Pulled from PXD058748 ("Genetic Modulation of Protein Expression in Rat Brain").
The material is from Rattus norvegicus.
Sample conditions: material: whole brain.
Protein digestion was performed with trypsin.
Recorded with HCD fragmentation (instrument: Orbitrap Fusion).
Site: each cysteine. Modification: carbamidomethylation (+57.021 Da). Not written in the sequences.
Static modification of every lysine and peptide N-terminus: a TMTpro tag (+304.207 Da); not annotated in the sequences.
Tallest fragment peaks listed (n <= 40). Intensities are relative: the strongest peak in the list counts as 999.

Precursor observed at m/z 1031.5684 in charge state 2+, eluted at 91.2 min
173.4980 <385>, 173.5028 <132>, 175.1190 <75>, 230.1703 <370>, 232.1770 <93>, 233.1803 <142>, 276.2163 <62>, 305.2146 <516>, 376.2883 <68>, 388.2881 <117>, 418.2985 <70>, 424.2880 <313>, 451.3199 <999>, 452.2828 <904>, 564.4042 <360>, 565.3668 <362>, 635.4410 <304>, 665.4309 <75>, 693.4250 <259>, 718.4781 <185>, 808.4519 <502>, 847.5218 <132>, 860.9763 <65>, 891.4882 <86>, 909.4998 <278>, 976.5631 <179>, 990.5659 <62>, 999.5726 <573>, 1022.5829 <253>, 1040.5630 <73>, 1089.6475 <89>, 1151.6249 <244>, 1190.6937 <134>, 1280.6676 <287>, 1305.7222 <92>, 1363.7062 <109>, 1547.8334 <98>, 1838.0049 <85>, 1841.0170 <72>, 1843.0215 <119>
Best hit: FLQDTIEEM(ox)ALK, 0.99
Modifications: oxidation on M9
Elemental formula: C80[13C]14H154N16[15N]4O28S
Error: -4.4 ppm
Matched intensity: 79%
Bonds covered: 11 of 11
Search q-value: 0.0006
Taxon: Rattus norvegicus
Neutral mass: 2061.122 Da
Identified fragments:
| m/z | ion |
|---|---|
| 451.3199 | y1 |
| 452.2828 | b1 |
| 999.5726 | precursor-CH4SO²⁺ |
| 305.2146 | whole tag |
| 808.4519 | b4 |
| 565.3668 | b2 |
| 564.4042 | y2 |
| 424.2880 | a1 |
| 635.4410 | y3 |
| 1280.6676 | b8 |
| 909.4998 | b5 |
| 693.4250 | b3 |
| 1022.5829 | b6 |
| 1151.6249 | b7 |
| 718.4781 | y4-CH4SO |
| 976.5631 | y6-CH4SO |
| 1190.6937 | y8-CH4SO |
| 847.5218 | y5-CH4SO |
| 1363.7062 | b9-CH4SO |
| 1547.8334 | b11-CH4SO |
| 1305.7222 | y9-CH4SO |
| 1089.6475 | y7-CH4SO |
| 891.4882 | b5-H2O |
| 665.4309 | a3 |
| 1040.5630 | y6 |